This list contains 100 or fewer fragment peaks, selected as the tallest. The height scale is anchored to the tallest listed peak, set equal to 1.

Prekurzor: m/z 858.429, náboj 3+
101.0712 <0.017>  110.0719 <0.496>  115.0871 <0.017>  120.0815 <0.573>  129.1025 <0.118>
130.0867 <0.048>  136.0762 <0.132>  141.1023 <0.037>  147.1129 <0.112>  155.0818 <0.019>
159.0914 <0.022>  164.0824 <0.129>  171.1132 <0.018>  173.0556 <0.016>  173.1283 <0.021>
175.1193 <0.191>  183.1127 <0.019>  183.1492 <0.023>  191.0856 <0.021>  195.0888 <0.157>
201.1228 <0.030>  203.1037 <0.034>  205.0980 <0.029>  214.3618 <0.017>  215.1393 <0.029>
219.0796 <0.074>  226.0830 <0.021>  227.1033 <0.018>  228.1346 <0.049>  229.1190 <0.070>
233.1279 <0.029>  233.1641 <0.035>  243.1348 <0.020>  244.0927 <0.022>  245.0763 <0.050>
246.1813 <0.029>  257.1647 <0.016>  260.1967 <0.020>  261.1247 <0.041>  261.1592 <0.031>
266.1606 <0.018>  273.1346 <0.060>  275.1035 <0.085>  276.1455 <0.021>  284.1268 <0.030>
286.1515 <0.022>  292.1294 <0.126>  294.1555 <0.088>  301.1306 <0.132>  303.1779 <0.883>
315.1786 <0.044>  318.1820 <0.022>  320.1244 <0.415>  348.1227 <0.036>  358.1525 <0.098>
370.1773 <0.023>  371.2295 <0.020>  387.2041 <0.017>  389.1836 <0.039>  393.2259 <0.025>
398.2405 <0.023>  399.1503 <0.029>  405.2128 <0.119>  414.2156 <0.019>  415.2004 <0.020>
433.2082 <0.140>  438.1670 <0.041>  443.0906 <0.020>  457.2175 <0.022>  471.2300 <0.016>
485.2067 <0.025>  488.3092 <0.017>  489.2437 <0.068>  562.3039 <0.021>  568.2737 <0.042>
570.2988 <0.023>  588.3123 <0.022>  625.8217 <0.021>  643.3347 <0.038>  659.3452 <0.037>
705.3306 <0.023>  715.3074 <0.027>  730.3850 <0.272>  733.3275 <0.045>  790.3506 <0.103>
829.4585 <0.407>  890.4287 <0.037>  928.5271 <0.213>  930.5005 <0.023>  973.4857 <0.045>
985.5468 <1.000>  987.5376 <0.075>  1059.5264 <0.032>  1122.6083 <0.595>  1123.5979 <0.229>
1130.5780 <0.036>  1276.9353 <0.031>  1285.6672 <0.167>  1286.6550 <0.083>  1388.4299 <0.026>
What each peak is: 147.11 y1 +K | 260.20 y2 +I | 488.31 y4 +VE | 973.49 y9 | 219.08 b2 +M[+15.9949]A | 348.12 b3 +E | 930.50 b8 | 1130.58 b10 +EA | 129.10 y1-H2O | 130.09 y1-NH3 | 371.23 y3-H2O | 155.08 b2-CH4SO | 284.13 b3-CH4SO | 191.09 a2 | 320.12 a3
Possible identities:
1. M[+15.9949]AEILKEVEALNENPADDSVEIK (confidence 90%)
Modified residues: oxidation on M1
Elemental formula: C109H181N27O42S
Calculated monoisotopic mass: 2572.2578 Da
Share of listed intensity explained: 11%
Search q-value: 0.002
Neutral mass: 2572.265 Da
Residues whose order the peaks leave open: M1-A2, I4-V8, E9-A10, L11-N14, P15-S19, V20-E21

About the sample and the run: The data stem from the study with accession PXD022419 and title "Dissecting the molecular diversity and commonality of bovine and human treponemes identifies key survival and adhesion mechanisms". Conditions of this sample: material: cell pellet. Cleavage enzyme: trypsin. The experiment used Q Exactive as its mass spectrometer.